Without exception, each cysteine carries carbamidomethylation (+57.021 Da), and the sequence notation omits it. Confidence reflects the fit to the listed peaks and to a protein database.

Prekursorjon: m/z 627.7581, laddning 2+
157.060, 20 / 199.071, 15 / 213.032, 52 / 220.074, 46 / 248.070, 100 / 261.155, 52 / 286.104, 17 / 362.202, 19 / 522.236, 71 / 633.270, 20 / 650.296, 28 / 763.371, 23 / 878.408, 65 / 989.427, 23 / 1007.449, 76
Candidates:
1) SCEDIQCTGGK (0.99)
Mass error: +0.0 ppm; Bonds covered: 7 of 10; Precursor neutral mass: 1253.502 Da; Stretches of unproven order: S1-C2, G9-K11
Marked peaks: a2 at 220.074, b2 at 248.070, y3 at 261.155, y4 at 362.202, y5 at 522.236, y6-NH3 at 633.270, y6 at 650.296, y7 at 763.371, y8 at 878.408, y9-H2O at 989.427, y9 at 1007.449

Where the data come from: The sample is from Canis lupus familiaris. Recorded for this sample: strain: MDCK; material: small extracellular vesicles (100,000 g pellet) from conditioned medium; medium: culture medium without fetal bovine serum. Protease: trypsin. Acquired on Q Exactive.